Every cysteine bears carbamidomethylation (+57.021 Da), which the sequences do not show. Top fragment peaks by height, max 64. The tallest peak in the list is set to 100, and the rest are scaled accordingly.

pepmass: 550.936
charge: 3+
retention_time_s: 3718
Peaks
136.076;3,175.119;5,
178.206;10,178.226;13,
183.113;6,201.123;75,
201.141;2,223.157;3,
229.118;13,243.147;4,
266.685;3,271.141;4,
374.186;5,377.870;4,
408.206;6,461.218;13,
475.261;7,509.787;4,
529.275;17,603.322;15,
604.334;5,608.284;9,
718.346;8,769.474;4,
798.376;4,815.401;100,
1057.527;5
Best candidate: DLFSMK(gg)PDQSNVR
Reliability: confident
Theoretical neutral mass: 1649.7832 Da
Share of listed intensity explained: 81%
Bond coverage: 7 of 12
Protein match: Solute carrier family 12 member 7 (SLC12A7, Q9Y666)
Protein positions: 1003-1015
Organism: Homo sapiens
Precursor neutral mass: 1649.786 Da
Residues the ladder does not order: D1-L2, F3-M5, S10-V12
Peak identities: {"y7": 815.401, "a2": 201.123, "y8^2+": 529.275, "y5": 603.322, "internal SMK(gg)": 461.218, "b2": 229.118, "internal FSMK(gg)": 608.284, "y6": 718.346, "y4": 475.261, "y7^2+": 408.206, "y1": 175.119, "y8": 1057.527, "internal MK(gg)": 374.186, "y7-17": 798.376}

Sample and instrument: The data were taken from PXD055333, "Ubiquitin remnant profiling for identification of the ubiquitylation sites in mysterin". Sample source (organism): Homo sapiens. Conditions of this sample: strain: HEK293T; material: cells; genotype: mysterin RING finger and ATPase mutant (H4014N/K2426A/K2775A) overexpression; extract: K-ε-GG ubiquitin remnant peptide enrichment. Proteolysis: trypsin. Spectra from Orbitrap Fusion Lumos, fragmentation method HCD.